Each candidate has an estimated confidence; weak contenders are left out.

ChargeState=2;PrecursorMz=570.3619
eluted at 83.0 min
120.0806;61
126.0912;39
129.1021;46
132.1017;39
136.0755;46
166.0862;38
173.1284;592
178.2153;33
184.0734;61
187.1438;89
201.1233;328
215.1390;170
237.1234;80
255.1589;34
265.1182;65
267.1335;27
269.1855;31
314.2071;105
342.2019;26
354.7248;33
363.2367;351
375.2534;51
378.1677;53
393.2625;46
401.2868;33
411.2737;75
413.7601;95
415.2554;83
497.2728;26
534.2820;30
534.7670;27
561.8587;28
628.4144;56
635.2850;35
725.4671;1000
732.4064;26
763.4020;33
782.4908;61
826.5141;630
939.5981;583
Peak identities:
132.1017,y1
401.2868,y3
628.4144,y5
725.4671,y6
363.2367,y6++
826.5141,y7
413.7601,y7++
939.5981,y8
201.1233,b2
314.2071,b3
415.2554,b4
354.7248,y6-NH3++
173.1284,a2
187.1438,IT-CO internal
215.1390,IT internal
Hits:
1. SIITPNILRL (very strong, 99%)
Monoisotopic mass: 1138.7074 Da | Precursor mass error: +1.6 ppm | Share of listed intensity explained: 80% | Backbone bonds with an ion: 6 of 9 | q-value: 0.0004 | Protein's organism: Homo sapiens | Precursor neutral mass: 1138.709 Da | Order not fixed by the main ion series: S1-I2, N6-I7, L8-R9

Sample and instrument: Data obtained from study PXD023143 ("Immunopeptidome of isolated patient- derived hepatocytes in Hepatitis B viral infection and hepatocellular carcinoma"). The material is from Homo sapiens. The sample: extract: HLA-I bound peptides (immunoprecipitation). The experiment did not involve protease digestion of the sample. Setup: Orbitrap Fusion Lumos, HCD.